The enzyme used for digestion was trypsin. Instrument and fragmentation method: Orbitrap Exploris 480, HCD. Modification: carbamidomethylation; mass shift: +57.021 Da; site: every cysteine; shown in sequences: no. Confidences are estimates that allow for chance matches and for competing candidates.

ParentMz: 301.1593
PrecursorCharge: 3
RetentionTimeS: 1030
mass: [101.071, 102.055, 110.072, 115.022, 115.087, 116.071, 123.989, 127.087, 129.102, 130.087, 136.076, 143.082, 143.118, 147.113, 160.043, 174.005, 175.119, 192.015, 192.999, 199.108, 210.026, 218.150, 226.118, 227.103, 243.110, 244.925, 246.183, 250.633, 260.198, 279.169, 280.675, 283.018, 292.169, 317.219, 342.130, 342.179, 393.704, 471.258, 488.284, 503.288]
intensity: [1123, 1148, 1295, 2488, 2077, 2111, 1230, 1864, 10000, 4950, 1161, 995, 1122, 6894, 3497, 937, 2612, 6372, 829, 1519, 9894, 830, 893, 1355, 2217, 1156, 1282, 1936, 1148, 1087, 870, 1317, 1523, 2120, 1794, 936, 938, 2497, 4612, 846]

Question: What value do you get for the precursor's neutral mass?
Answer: By the relation M = (m/z − 1.00728) × 3, M is 900.456 Da.

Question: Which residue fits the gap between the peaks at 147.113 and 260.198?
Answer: Observed difference: 113.085. Matching residue: leucine or isoleucine (L/I). Residue mass: 113.084.

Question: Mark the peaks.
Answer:
y1+	147.113
y2+	260.198
y3+	317.219
y5++	280.675
b2+	227.103
b3+	342.130
y1-H2O+	129.102
y1-NH3+	130.087
y7-H2O++	393.704
a2+	199.108
imm. E	102.055

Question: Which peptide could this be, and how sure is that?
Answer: PEDDKGLK, 0.98

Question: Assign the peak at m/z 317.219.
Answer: m/z 317.219 is assigned as y3+, that is, the last 3 residues (GLK), charge 1+.

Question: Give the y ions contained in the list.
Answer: y1, y2, y3 and y5.

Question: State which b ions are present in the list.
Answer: b2 and b3.